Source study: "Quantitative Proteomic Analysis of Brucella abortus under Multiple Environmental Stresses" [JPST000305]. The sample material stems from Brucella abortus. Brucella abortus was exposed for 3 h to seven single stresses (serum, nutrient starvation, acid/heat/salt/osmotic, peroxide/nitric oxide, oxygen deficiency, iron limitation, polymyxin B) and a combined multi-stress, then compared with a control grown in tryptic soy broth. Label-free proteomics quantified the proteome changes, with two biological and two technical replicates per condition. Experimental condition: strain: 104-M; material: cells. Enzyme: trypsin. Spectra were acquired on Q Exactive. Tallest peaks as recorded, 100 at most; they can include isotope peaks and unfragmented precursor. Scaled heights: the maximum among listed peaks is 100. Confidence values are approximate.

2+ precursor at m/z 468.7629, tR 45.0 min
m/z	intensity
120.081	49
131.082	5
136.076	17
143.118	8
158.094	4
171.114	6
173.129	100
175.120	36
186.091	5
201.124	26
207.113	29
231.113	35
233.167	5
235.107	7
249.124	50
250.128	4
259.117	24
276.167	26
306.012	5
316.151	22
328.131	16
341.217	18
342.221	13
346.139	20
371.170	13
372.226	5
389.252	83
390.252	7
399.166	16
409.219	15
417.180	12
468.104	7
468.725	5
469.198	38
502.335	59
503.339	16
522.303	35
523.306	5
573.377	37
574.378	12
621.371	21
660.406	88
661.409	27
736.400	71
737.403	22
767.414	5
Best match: EFSAILTR - 0.99
PTMs: none
Formula: C42H69N11O13
Intensity explained: 51%
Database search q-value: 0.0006
From protein: Transglycosylase SLT domain protein (BruAb1_0661, Q57E98)
Protein positions: 202-209
Organism: Brucella abortus
Observed mass: 935.511 Da
Order not shown by the fragments: E1-F2
Fragment annotation:
660.406  y6
389.252  y3
502.335  y4
249.124  a2
120.081  Imm-F
573.377  y5
175.120  y1
207.113  FS-CO internal
661.409  y6 13C
276.167  y2
346.139  b3-H2O
503.339  y4 13C
574.378  y5 13C
417.180  b4-H2O
390.252  y3 13C
235.107  FS internal
372.226  y3-NH3
250.128  a2 13C
158.094  y1-NH3